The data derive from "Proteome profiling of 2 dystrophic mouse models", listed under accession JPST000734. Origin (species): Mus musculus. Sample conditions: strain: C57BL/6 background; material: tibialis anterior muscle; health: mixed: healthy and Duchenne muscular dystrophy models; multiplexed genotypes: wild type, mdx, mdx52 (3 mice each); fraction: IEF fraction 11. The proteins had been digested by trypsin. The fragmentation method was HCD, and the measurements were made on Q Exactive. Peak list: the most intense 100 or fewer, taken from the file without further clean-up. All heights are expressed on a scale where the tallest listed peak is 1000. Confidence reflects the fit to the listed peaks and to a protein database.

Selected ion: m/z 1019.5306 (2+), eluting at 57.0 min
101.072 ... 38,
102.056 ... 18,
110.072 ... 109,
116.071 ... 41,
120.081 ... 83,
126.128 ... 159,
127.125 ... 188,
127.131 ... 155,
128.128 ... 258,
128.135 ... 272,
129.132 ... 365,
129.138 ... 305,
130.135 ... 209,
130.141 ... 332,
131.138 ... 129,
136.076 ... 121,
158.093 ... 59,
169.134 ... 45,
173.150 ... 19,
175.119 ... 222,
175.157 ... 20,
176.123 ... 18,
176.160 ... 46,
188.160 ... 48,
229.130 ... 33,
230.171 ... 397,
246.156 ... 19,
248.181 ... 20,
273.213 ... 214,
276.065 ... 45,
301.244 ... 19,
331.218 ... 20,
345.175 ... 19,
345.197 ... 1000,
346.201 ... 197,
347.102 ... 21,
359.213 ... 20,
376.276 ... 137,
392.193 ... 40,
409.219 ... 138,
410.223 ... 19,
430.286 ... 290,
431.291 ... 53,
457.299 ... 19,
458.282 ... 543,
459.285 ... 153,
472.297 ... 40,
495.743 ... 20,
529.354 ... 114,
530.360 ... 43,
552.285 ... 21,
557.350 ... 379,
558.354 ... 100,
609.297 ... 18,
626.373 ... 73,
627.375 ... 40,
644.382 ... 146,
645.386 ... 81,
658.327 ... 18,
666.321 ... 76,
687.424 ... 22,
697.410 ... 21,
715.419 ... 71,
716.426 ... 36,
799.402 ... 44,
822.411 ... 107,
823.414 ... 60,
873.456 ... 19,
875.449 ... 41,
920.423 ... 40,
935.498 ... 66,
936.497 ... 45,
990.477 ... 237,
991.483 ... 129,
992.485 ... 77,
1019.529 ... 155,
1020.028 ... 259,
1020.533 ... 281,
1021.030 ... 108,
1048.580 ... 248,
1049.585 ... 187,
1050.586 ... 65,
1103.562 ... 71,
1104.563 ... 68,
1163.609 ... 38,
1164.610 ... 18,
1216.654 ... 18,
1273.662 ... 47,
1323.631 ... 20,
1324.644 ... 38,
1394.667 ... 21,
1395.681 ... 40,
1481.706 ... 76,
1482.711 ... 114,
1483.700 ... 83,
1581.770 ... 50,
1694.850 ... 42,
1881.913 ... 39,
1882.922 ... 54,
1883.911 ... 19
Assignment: [TMT6plex]-DLVSAC[Carbamidomethyl]DLLGVGAEYAR
Assignment confidence: confident, 99%
Calculated mass: 2037.0404 Da
Share of listed intensity explained: 87%
Species: Mus musculus
Matched peaks: 175.119 is y1 | 246.156 is y2 | 409.219 is y3 | 609.297 is y5 | 666.321 is y6 | 822.411 is y8 | 935.498 is y9 | 1048.580 is y10 | 1163.609 is y11 | 1323.631 is y12 | 1394.667 is y13 | 1481.706 is y14 | 345.197 is b1 | 458.282 is b2 | 557.350 is b3 | 644.382 is b4 | 715.419 is b5 | 875.449 is b6 | 990.477 is b7 | 1103.562 is b8 | 1216.654 is b9 | 1273.662 is b10 | 158.093 is y1-NH3 | 229.130 is y2-NH3 | 392.193 is y3-NH3 | 626.373 is b4-H2O | 697.410 is b5-H2O | 430.286 is a2 | 529.354 is a3 | 687.424 is a5 | 1019.529 is precursor 2+ | 276.065 is C[Carbamidomethyl]D internal | 347.102 is AC[Carbamidomethyl]D internal | 102.056 is Imm-E | 136.076 is Imm-Y | 230.171 is whole tag | 126.128 is reporter | 127.125 is reporter | 127.131 is reporter | 128.128 is reporter | 128.135 is reporter | 129.132 is reporter | 129.138 is reporter | 130.135 is reporter | 130.141 is reporter | 131.138 is reporter | 176.123 is y1 isotope | 346.201 is b1 isotope | 410.223 is y3 isotope | 431.291 is a2 isotope | 459.285 is b2 isotope | 530.360 is a3 isotope | 558.354 is b3 isotope | 627.375 is b4-H2O isotope | 645.386 is b4 isotope | 716.426 is b5 isotope | 823.414 is y8 isotope | 936.497 is y9 isotope | 991.483 is b7 isotope | 992.485 is b7 2nd isotope | 1020.028 is precursor 2+ isotope | 1020.533 is precursor 2+ 2nd isotope | 1021.030 is precursor 2+ 3rd isotope | 1049.585 is y10 isotope | 1050.586 is y10 2nd isotope | 1104.563 is b8 isotope | 1164.610 is y11 isotope | 1482.711 is y14 isotope